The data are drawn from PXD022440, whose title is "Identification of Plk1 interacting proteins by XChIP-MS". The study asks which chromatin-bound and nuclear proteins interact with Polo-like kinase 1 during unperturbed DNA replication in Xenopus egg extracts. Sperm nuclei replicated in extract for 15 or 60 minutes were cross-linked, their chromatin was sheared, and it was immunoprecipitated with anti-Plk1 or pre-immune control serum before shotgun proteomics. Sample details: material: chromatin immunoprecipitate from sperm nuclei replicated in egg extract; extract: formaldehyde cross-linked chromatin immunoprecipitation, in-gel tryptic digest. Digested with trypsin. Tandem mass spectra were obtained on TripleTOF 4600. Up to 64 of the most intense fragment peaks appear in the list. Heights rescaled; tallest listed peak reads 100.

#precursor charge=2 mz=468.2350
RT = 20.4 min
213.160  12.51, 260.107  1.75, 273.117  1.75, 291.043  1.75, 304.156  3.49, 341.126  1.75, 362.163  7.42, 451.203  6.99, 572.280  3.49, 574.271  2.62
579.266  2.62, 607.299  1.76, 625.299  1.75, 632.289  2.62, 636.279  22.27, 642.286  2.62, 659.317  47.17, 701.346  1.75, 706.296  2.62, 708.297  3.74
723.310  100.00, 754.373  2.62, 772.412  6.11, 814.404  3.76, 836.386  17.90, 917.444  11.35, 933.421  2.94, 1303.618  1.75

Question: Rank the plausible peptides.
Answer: VLSGQM(+15.99)ER - 0.99

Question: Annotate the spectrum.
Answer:
723.310: y6
659.317: y6-CH4SO
636.279: y5
836.386: y7
213.160: b2
362.163: y6(2+)
451.203: y3
304.156: y2
572.280: y5-CH4SO
579.266: y4
706.296: y6-NH3